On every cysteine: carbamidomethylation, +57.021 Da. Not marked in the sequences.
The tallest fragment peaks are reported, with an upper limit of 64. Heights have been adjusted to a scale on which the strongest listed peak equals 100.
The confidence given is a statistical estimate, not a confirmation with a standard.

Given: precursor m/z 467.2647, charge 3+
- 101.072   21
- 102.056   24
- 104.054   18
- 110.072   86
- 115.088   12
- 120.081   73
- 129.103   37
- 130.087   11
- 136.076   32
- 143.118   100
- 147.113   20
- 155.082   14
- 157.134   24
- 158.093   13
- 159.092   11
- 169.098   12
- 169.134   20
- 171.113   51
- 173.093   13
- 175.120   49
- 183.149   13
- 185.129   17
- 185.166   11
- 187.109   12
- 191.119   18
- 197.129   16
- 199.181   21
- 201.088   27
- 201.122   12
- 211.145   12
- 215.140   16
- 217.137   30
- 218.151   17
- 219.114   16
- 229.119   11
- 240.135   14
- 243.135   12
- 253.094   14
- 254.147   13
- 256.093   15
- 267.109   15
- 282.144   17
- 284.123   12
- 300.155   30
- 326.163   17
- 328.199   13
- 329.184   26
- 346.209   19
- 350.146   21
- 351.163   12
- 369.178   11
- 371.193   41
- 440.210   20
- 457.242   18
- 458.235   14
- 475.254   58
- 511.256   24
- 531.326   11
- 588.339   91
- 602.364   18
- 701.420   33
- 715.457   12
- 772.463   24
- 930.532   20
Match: AVEAVSAALLEQAK
Reliability: 99%
Theoretical neutral mass: 1398.7718 Da
Precursor mass error: +0.3 ppm
Matched intensity: 45%
Bonds covered: 11 of 13
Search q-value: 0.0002
From protein: Chaperonin GroEL (groL1, A0ABY3Z162)
Protein positions: 122-135
Organism: Streptomyces rimosus
Observed mass: 1398.772 Da
Order not fixed by the main ion series: A1-V2, S6-A7
Annotation:
  101.072 immonium Q
  102.056 immonium E
  129.103 y1-H2O
  130.087 y1-NH3
  143.118 a2
  147.113 y1
  171.113 b2
  201.122 y2-NH3
  218.151 y2
  282.144 b3-H2O
  300.155 b3
  328.199 y3-H2O
  329.184 y3-NH3
  346.209 y3
  371.193 b4
  457.242 y4-H2O
  475.254 y4
  588.339 y5
  701.420 y6
  772.463 y7
  930.532 y9

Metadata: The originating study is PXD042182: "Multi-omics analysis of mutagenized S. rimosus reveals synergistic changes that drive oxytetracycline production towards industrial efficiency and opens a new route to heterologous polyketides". Sample source (organism): Streptomyces rimosus subsp. rimosus. Experimental condition: material: cells. Cleavage enzyme: trypsin. Run on Q Exactive HF. Processing: isotope clusters collapsed and converted to charge 1; other peaks left as measured.